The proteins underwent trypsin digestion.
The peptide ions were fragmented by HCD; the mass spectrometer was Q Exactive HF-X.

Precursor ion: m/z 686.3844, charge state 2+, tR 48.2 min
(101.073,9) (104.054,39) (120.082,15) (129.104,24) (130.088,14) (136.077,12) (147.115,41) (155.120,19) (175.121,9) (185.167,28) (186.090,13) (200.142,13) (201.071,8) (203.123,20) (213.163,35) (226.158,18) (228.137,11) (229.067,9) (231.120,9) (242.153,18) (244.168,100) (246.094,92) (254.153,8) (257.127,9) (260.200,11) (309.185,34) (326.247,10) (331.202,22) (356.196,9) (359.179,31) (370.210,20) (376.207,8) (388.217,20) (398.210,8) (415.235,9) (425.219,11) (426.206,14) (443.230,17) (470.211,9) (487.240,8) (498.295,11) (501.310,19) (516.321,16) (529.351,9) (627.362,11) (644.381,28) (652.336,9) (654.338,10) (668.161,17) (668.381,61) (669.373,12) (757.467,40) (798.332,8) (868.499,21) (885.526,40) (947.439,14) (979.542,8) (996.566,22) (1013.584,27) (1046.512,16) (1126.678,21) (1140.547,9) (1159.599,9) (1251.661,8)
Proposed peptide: MNLQQLQQQIK
Reliability: firm, 99%
Modifications: none
Calculated mass: 1370.7340 Da
Share of listed intensity explained: 42%
Bonds covered: 8 of 10
Precursor neutral mass: 1370.754 Da
Stretches of unproven order: M1-N2
Fragment matches:
246.094 → b2
147.115 → y1
885.526 → y7
757.467 → y6
104.054 → M immonium
359.179 → b3
644.381 → y5
1013.584 → y8
129.104 → y1-H2O
996.566 → y8-NH3
1126.678 → y9
868.499 → y7-NH3
370.210 → internal LQQ
516.321 → y4
130.088 → y1-NH3
260.200 → y2
101.073 → Q immonium
356.196 → internal NLQ
229.067 → b2-NH3
470.211 → b4-NH3
487.240 → b4